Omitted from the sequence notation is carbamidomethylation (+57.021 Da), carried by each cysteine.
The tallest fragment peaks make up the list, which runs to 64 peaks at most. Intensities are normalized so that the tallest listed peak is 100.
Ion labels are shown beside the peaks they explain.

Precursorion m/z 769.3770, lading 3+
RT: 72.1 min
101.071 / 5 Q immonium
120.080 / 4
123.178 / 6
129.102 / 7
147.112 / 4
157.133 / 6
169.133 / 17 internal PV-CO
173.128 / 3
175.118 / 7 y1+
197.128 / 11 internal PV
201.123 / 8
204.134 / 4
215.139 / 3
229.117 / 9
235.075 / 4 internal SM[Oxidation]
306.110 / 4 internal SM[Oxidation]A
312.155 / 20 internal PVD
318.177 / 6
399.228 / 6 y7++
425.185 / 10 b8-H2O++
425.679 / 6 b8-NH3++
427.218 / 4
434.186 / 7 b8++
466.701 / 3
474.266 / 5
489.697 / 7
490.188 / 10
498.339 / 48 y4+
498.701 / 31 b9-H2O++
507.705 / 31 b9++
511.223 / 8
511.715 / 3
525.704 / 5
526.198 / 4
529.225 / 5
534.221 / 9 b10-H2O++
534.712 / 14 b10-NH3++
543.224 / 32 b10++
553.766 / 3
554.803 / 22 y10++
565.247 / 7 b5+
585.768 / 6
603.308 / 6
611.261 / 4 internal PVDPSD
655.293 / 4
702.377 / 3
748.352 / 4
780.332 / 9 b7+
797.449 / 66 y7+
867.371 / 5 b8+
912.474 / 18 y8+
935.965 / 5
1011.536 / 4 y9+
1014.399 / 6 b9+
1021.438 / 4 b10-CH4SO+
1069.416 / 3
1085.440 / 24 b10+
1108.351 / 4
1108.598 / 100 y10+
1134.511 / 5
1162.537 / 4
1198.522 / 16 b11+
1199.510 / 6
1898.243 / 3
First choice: NGQHQSQSM[Oxidation]AIPVDPSDPLLR, near certain, 99%
Mods: oxidation on M9
Calculated mass: 2305.1121 Da
Error: -1.3 ppm
Matched intensity: 76%
Backbone bonds with an ion: 11 of 20
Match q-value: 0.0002
Taxon: Marchantia polymorpha
Stretches of unproven order: N1-Q5, S6-Q7, P15-D17, P18-L20

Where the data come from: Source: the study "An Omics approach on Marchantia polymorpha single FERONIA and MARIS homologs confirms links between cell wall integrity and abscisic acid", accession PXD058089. Source organism: Marchantia polymorpha. Recorded for this sample: run type: fraction series; material: thallus with rhizoids; pooled conditions: Tak-1, Tak-2, Mpfer-1, Mpmri-1; extract: strong cation exchange fractionation; fraction: SCX fraction 6. Proteins were subjected to digestion with trypsin. Fragmentation: HCD; instrument: Q Exactive Plus.